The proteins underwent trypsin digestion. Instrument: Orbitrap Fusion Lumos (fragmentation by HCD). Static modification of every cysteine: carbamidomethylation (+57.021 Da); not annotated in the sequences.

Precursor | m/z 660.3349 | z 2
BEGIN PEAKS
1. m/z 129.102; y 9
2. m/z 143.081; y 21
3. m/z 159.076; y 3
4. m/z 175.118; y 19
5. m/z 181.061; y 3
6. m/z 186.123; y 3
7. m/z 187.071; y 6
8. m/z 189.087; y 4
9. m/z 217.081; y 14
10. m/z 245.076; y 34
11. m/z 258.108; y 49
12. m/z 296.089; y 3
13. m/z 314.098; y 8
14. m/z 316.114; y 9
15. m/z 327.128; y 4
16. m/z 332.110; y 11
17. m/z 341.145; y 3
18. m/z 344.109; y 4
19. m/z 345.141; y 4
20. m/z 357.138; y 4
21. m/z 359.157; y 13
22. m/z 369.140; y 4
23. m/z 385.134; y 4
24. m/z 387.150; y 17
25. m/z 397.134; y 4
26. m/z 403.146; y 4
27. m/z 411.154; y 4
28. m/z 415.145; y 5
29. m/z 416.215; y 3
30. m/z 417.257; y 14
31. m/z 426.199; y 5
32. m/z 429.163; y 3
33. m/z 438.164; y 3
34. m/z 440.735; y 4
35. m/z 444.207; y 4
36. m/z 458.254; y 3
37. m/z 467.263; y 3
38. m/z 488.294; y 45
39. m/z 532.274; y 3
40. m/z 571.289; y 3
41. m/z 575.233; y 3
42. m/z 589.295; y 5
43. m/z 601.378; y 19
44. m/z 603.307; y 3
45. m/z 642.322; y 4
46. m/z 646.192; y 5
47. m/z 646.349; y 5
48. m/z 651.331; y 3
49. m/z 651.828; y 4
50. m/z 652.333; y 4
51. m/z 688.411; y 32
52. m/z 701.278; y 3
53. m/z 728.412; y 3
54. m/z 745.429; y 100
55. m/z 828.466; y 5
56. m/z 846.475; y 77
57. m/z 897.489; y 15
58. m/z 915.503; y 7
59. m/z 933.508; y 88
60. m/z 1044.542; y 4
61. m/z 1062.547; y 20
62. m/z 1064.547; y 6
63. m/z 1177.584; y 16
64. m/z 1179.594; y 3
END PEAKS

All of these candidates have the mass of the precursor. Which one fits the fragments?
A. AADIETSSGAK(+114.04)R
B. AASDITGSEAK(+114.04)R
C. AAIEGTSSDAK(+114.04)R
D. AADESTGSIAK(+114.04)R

Final answer: D, AADESTGSIAK(+114.04)R. The number of matched b and y ions is 8 for A, 7 for B, 6 for C and 16 for D.

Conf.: 0.90
Ions assigned: b(2) (143.081), int. TG (159.076), y(1) (175.118), int. AD (187.071), int. ST (189.087), int. ES (217.081), int. DE (245.076), b(3) (258.108), int. DES-H2O (314.098), int. ADE (316.114), int. DES (332.110), a(4) (359.157), b(4)-H2O (369.140), b(4) (387.150), int. ADES (403.146), y(2) (417.257), y(8)-H2O^2+ (458.254), y(8)^2+ (467.263), y(3) (488.294), b(6) (575.233), y(10)^2+ (589.295), y(4) (601.378), precursor-H2O^2+ (651.331), precursor-H2O^2+ isotope (651.828), precursor-H2O^2+ 2nd isotope (652.333), y(5) (688.411), b(8)-H2O (701.278), y(6)-NH3 (728.412), y(6) (745.429), y(7)-H2O (828.466), y(7) (846.475), y(8)-H2O (915.503), y(8) (933.508), y(9)-H2O (1044.542), y(9) (1062.547), y(10) (1177.584)